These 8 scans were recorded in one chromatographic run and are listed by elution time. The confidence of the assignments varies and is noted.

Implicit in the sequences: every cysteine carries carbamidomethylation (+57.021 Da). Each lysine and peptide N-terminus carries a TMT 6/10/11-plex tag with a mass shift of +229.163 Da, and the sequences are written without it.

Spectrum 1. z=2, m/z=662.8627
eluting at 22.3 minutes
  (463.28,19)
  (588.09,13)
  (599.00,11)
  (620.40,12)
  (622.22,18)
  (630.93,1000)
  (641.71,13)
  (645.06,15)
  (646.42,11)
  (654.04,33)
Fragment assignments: precursor-H2O(2+) = 654.04
Top candidate: EM(ox)NLESK
ID confidence: 90%
Close rivals: none

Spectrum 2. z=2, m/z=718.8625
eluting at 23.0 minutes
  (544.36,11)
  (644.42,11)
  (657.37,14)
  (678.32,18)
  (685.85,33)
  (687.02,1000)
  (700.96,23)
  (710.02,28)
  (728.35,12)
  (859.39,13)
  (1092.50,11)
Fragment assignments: b4 = 657.37, b5 +A = 728.35, b6 +M = 859.39, precursor-H2O(2+) = 710.02
Top candidate: DAQIAMM(ox)QQR
ID confidence: 80%
Close rivals: DAQIAM(ox)MQQR, probability 10%
Same sequence; the site is what is uncertain.

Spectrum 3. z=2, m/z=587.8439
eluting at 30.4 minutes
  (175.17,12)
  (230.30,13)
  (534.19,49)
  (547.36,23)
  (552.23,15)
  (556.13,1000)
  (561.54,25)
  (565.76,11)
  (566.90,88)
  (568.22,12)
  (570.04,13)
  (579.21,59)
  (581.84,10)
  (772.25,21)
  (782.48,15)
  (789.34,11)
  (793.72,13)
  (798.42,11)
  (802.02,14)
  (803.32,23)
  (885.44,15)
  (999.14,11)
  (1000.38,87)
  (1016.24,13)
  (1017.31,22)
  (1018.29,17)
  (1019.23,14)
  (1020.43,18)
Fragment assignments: b7 = 1000.38, b5-NH3 = 772.25
Top candidate: M(ox)IVVTPNR
ID confidence: 90%
Close rivals: none

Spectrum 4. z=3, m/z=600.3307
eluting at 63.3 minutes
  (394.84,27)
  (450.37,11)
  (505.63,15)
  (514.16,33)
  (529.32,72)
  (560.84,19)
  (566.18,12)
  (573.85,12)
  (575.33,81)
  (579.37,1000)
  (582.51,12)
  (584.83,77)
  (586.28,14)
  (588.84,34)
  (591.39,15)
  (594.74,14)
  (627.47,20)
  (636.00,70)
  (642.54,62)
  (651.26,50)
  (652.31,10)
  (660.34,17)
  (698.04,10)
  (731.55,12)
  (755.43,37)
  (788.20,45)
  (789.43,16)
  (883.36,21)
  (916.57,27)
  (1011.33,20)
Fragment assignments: y5 = 651.26, y6 +H = 788.20, y6(2+) = 394.84, y7 +Q = 916.57, y9(2+) +LQ = 579.37, y10(2+) +L = 636.00, b3 +ALD = 529.32, b4 +L = 642.54, b5 +L = 755.43, b6 +Q = 883.36, b8(2+) +QH = 575.33, y5 13C = 652.31
Top candidate: ALDLLQQHANQYR
ID confidence: 99%
Close rivals: none

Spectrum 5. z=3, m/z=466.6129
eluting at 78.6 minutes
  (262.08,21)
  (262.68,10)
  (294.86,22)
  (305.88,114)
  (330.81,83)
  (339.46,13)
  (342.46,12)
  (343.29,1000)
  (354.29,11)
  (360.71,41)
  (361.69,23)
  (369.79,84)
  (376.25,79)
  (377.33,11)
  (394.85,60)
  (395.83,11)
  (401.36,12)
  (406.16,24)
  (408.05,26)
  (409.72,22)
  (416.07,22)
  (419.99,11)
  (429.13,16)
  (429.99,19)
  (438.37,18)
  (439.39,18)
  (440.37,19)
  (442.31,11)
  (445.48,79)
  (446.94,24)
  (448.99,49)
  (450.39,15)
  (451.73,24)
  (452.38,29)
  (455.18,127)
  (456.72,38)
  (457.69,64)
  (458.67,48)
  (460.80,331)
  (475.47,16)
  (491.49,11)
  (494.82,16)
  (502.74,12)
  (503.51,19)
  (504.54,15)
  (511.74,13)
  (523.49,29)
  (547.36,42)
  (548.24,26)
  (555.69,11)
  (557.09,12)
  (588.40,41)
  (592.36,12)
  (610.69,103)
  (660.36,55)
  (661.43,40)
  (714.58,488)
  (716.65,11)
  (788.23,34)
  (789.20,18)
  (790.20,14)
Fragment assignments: y1 +K = 376.25, y2 +M(ox) = 523.49, y3(2+) +S = 305.88, y4(2+) +Q = 369.79, b3 +FGL = 547.36, b4 +I = 660.36, b4(2+) = 330.81, b5(2+) +Q = 394.85, a2 = 406.16, precursor-H2O(3+) = 460.80
Top candidate: FGLIQSM(ox)K
ID confidence: 99%
Close rivals: none

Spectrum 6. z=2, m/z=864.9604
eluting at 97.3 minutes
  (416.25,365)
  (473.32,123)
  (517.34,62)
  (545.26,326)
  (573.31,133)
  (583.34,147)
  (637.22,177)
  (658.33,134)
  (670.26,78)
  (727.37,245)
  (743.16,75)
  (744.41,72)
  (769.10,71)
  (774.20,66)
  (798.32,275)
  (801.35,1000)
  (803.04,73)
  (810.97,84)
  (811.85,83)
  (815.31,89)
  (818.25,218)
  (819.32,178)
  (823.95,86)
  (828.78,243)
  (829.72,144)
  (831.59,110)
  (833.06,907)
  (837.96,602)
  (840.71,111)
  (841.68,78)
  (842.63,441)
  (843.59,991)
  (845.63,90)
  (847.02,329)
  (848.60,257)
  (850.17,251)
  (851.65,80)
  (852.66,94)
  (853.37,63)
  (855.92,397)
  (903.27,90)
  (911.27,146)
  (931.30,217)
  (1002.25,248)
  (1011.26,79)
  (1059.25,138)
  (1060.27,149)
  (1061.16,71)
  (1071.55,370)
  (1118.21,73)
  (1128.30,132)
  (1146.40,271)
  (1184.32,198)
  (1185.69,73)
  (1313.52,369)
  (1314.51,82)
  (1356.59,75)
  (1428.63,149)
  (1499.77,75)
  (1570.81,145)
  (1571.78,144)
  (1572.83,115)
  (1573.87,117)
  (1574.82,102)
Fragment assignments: y5 = 583.34, y6 +S = 670.26, y7 +G = 727.37, y8 +A = 798.32, y9 +I = 911.27, y10 +C = 1071.55, y11 +I = 1184.32, y12 +E = 1313.52, y13 +D = 1428.63, b2 +AD = 416.25, b3 +E = 545.26, b4 +I = 658.33, b5 +C = 818.25, b6 +I = 931.30, b7 +A = 1002.25, b8 +G = 1059.25, b9 +S = 1146.40, b11 +PL = 1356.59, b9-H2O = 1128.30, a3 = 517.34, a6 = 903.27, precursor-H2O(2+) = 855.92, y12 13C = 1314.51
Top candidate: ADEICIAGSPLTPR
ID confidence: 99%
Close rivals: none

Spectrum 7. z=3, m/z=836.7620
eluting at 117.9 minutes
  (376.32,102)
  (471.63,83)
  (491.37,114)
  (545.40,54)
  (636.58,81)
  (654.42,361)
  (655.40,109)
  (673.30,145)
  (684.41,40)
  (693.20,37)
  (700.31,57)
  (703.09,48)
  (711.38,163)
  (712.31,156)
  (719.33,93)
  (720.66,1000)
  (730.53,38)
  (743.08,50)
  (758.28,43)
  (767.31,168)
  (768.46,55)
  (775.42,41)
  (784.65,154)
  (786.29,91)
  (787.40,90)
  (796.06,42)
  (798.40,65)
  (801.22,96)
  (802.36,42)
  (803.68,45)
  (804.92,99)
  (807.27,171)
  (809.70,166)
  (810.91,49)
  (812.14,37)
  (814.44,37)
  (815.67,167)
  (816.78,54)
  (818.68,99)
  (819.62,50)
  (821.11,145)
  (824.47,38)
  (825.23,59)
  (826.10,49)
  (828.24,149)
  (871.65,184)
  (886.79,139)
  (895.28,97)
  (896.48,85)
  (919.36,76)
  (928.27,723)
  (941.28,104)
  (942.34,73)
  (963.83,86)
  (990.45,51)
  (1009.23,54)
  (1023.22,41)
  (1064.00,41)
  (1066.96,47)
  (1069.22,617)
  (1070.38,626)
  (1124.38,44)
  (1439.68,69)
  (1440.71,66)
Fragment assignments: y1 +K = 376.32, y2 +D = 491.37, y3 +Y = 654.42, y4 +I = 767.31, y5 +Q = 895.28, y7 +TQ = 1124.38, y8(2+) +M(ox) = 636.58, y10 +PA = 1439.68, y10(2+) = 720.66, y11(2+) +Q = 784.65, b3 +CFY = 700.31, b4 +Q = 828.24, b5 +L = 941.28, b6 +Q = 1069.22, b11(2+) = 807.27, b12(2+) +Q = 871.65, b13(2+) +I = 928.27, b15(2+) +YD = 1066.96, y10-H2O(2+) = 711.38, y11-H2O(2+) = 775.42, b11-H2O(2+) = 798.40, y3 13C = 655.40, y4 13C = 768.46, b5 13C = 942.34, y10 13C = 1440.71
Top candidate: CFYQLQPAM(ox)TQQIYDK
ID confidence: 99%
Close rivals: none

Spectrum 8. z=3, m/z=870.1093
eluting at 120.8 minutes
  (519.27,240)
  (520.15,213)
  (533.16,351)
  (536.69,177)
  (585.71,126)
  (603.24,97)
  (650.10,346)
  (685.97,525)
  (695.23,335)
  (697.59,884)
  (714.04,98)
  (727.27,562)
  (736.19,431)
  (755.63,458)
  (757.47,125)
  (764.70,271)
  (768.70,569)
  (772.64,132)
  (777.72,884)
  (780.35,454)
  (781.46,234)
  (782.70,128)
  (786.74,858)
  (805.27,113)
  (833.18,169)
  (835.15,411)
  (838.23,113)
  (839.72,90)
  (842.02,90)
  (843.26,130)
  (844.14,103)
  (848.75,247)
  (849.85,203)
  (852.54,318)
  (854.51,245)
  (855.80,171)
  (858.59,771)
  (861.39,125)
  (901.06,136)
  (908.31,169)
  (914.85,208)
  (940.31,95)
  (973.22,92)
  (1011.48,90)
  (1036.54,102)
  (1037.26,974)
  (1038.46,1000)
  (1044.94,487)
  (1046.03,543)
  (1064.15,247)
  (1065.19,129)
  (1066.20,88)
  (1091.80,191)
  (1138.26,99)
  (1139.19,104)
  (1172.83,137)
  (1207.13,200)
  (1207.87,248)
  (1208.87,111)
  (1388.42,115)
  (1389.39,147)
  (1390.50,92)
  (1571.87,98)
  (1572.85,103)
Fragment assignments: y4 = 780.35, y5 +C = 940.31, b9(2+) = 650.10, b11(2+) +AT = 736.19, b12 +T = 1571.87, b12(2+) = 786.74, b13(2+) +P = 835.15, b14(2+) +C = 914.85, y2-NH3 or y6(2+) = 519.27, b16(2+) or y6 = 1037.26, b12 13C = 1572.85
Top candidate: RPDISEIEEATTPCPFCK
ID confidence: 90%
Close rivals: none

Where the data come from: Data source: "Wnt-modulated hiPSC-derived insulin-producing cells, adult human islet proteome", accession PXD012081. Organism: Homo sapiens. Peptides were produced with trypsin as the protease. MS instrument: Orbitrap Fusion | fragmentation: CID. Fragment masses are of low resolution, good to about 0.5 m/z.